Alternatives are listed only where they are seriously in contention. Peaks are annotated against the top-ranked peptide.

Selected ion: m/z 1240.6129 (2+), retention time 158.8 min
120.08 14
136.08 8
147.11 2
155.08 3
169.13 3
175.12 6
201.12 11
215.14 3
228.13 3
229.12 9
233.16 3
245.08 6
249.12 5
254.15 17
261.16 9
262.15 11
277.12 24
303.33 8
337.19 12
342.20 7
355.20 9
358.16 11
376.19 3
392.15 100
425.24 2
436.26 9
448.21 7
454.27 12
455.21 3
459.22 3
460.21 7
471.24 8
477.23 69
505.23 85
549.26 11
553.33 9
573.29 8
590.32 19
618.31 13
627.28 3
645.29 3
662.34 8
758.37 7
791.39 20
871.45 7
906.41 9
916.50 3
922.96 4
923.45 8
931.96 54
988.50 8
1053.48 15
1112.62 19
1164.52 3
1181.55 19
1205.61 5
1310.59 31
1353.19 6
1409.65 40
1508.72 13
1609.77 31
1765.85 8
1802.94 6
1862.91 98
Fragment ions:
m/z 175.12: y1
m/z 262.15: y2
m/z 448.21: y4
m/z 549.26: y5
m/z 662.34: y6
m/z 791.39: y7
m/z 906.41: y8
m/z 1053.48: y9
m/z 1181.55: y10
m/z 1310.59: y11
m/z 1409.65: y12
m/z 1508.72: y13
m/z 1609.77: y14
m/z 1765.85: y16
m/z 1862.91: y17
m/z 931.96: y17++
m/z 988.50: y18++
m/z 277.12: b2
m/z 392.15: b3
m/z 505.23: b4
m/z 618.31: b5
m/z 871.45: b8
m/z 1164.52: y10-NH3
m/z 922.96: y17-H2O++
m/z 923.45: y17-NH3++
m/z 249.12: a2
m/z 477.23: a4
m/z 590.32: a5
m/z 155.08: int(PG)
m/z 201.12: int(VT)
m/z 215.14: int(LT)
m/z 229.12: int(DI)
m/z 245.08: int(ED)
m/z 254.15: int(PGV)
m/z 342.20: int(DII)
m/z 355.20: int(PGVT)
m/z 358.16: int(EDI)
m/z 454.27: int(PGVTV)
m/z 471.24: int(EDII)
m/z 553.33: int(PGVTVV)
m/z 120.08: Imm-F
Best hit: FEDIIPGVTVVEQFDELTGESR [99%]
Elemental formula: C110H170N26O39
Monoisotopic mass: 2479.2118 Da
Precursor mass error: -0.2 ppm
Bond coverage: 18 of 21
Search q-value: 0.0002
Precursor neutral mass: 2479.211 Da
Order taken from the database: F1-E2, G7-V8, G19-E20

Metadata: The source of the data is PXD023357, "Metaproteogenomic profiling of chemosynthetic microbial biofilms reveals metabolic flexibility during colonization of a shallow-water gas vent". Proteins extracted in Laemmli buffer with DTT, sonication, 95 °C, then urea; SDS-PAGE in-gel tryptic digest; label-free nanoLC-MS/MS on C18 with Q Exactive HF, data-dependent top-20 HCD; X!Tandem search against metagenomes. The sample: organism: microbial mat metagenome (Epsilon- and Gammaproteobacteria); material: filamentous microbial biofilm; setting: shallow-water marine gas vent, about 3 m depth; extract: total protein, Laemmli buffer and urea, in-gel trypsin digest; method: label-free nanoLC-MS/MS, C18, Q Exactive HF, data-dependent acquisition. The digesting enzyme was trypsin.